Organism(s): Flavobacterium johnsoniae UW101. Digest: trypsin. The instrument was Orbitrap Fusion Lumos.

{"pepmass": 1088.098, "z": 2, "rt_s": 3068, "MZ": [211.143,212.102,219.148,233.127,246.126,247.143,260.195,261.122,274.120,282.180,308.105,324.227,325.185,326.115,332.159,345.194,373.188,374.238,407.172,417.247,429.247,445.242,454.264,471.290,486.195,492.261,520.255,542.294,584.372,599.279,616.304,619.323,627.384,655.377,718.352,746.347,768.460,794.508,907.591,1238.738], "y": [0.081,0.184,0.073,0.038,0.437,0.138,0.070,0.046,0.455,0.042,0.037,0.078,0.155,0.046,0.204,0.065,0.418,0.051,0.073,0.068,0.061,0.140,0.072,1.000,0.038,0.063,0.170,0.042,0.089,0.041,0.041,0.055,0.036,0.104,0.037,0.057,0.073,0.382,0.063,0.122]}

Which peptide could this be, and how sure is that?
C(cam)IVFVFGNPYALPLIPNLK
Certainty: 99%
Other possibilities: nothing close

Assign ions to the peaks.
260.195	y2
374.238	y3
471.290	y4
584.372	y5
794.508	y7
907.591	y8
1238.738	y11
274.120	b2
373.188	b3
520.255	b4
619.323	b5
454.264	y4-NH3
246.126	a2
345.194	a3
492.261	a4
211.143	int. LP
212.102	int. NP
219.148	int. VF-CO
233.127	int. PY-CO
247.143	int. VF
261.122	int. PY
282.180	int. ALP
324.227	int. LPL
325.185	int. IPN
332.159	int. PYA
445.242	int. PYAL
542.294	int. PYALP
655.377	int. PYALPL